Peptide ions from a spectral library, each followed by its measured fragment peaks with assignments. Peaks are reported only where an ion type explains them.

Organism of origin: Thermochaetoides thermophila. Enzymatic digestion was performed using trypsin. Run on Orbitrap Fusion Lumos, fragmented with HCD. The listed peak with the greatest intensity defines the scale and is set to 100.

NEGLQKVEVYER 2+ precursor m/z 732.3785
peak 216.0968 / 22 [a2]
peak 244.0921 / 55 [b2]
peak 299.1705 / 19 [int. GLQ]
peak 301.1133 / 41 [b3]
peak 467.2247 / 24 [y3]
peak 566.2927 / 34 [y4]
peak 610.8347 / 43 [y10 2+]
peak 675.3543 / 27 [y11 2+]
peak 695.3354 / 61 [y5]
peak 723.8643 / 53 [precursor-NH3 2+]
peak 794.4028 / 100 [y6]
peak 922.4969 / 86 [y7]
peak 1033.5342 / 23 [y8-NH3]
peak 1050.5542 / 64 [y8]
peak 1220.6595 / 37 [y10]
Confidence: confident

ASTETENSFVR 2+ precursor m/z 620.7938
peak 203.1021 / 13 [int. TE-CO]
peak 213.0869 / 14 [int. TE-H2O]
peak 231.0969 / 17 [int. TE]
peak 242.1132 / 21 [b3-H2O]
peak 274.1872 / 6 [y2]
peak 421.2564 / 9 [y3]
peak 508.2881 / 12 [y4]
peak 532.7536 / 43 [y9-H2O 2+]
peak 576.2713 / 6 [y10-H2O 2+]
peak 605.3040 / 5 [y5-NH3]
peak 733.3630 / 4 [y6-H2O]
peak 751.3738 / 38 [y6]
peak 834.4067 / 9 [y7-H2O]
peak 835.3989 / 8 [y7-NH3]
peak 852.4218 / 100 [y7]
peak 963.4536 / 12 [y8-H2O]
peak 981.4653 / 40 [y8]
peak 1082.5101 / 27 [y9]
Confidence: confident

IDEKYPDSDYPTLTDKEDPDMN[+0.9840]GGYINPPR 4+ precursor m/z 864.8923
peak 199.1075 / 15 [int. PT]
peak 201.1229 / 19 [a2]
peak 229.1180 / 21 [b2]
peak 352.1977 / 14 [y3-NH3]
peak 369.2239 / 83 [y3]
peak 373.1711 / 14 [int. DEK]
peak 415.1437 / 15 [int. PDSD]
peak 421.2101 / 14 [int. EKY]
peak 483.2667 / 82 [y4]
peak 536.2366 / 14 [int. DEKY]
peak 578.2091 / 24 [int. PDSDY]
peak 596.3511 / 75 [y5]
peak 631.3086 / 17 [b5-H2O]
peak 649.3192 / 62 [b5]
peak 666.3063 / 18 [y12 2+]
peak 759.4106 / 20 [y6]
peak 816.4384 / 33 [y7]
peak 873.4568 / 89 [y8]
peak 960.4308 / 20 [y17 2+]
peak 988.4827 / 100 [y9]
peak 1045.4556 / 18 [b9-H2O]
peak 1063.4596 / 52 [b9]
peak 1067.4929 / 16 [y19 2+]
peak 1107.0116 / 13 [y20-H2O 2+]
peak 1116.0079 / 21 [y20 2+]
peak 1119.5248 / 18 [y10]
peak 1169.5201 / 12 [b20 2+]
peak 1208.5079 / 22 [b10-H2O]
peak 1226.5175 / 41 [b10]
peak 1331.5994 / 59 [y12]
peak 1446.6328 / 14 [y13]
Confidence: confident